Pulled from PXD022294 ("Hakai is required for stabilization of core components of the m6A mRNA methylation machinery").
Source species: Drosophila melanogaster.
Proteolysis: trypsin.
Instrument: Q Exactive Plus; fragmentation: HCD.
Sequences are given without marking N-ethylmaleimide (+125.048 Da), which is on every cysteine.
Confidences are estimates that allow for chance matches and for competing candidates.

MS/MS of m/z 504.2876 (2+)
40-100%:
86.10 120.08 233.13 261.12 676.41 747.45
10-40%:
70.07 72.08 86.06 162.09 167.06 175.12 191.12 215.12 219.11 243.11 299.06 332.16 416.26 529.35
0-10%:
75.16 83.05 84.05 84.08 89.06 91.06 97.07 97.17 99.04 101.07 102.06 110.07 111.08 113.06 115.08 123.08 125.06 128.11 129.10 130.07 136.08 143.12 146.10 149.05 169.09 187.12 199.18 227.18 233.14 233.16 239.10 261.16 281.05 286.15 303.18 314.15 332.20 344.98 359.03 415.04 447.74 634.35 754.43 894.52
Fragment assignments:
175.12,y1
303.18,y2
416.26,y3
529.35,y4
676.41,y5
747.45,y6
894.52,y7
261.12,b2
332.16,b3
286.15,y2-NH3
243.11,b2-H2O
314.15,b3-H2O
86.06,a1
233.13,a2
191.12,internal FA-CO
199.18,internal LL-CO
219.11,internal FA
227.18,internal LL
233.16,internal FL-CO
261.16,internal FL
332.20,internal AFL
84.05,immonium Q-NH3
86.10,immonium L/I
101.07,immonium Q
120.08,immonium F
Peptide: (ac)-AFAFLLQR
Probability correct: 0.75
Other candidates: nothing close
Neutral mass: 1006.561 Da